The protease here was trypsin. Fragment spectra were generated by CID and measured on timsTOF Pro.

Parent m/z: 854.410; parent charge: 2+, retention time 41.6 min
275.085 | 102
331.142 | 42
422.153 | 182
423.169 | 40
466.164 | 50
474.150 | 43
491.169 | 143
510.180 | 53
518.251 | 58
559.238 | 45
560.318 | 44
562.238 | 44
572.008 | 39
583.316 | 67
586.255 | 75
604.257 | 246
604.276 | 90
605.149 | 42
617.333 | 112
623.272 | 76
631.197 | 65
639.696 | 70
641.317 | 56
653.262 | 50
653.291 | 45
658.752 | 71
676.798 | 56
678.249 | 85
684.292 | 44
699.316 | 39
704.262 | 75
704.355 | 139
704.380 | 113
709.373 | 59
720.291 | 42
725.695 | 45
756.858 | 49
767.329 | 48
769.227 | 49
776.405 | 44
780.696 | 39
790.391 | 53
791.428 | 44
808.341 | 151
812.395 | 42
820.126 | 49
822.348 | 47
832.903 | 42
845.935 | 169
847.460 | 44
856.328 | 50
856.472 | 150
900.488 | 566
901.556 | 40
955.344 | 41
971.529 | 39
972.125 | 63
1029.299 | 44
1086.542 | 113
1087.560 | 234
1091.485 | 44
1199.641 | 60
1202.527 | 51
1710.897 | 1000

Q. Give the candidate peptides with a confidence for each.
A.
  NC[+57.0215]FSIDAPVSGGDLGAK | confident

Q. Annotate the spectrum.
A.
| m/z | ion |
|---|---|
| 275.085 | b2+ |
| 422.153 | b3+ |
| 491.169 | b4-H2O+ |
| 560.318 | y6+ |
| 604.257 | b5-H2O+ |
| 617.333 | y7+ |
| 704.355 | y8+ |
| 808.341 | b7+ |
| 900.488 | y10+ |
| 971.529 | y11+ |
| 1086.542 | y12+ |
| 1091.485 | b10+ |
| 1199.641 | y13+ |

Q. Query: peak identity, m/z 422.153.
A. m/z 422.153 = b3+; the first 3 residues (NCF), charge 1+.

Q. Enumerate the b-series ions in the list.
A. b2, b3, b7 and b10.

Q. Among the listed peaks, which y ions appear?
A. y6, y7, y8, y10, y11, y12 and y13.

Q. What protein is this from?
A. Probable 3-hydroxyisobutyrate dehydrogenase-like 1, mitochondrial (At4g29120, Q9SZE1), residues 150 to 166.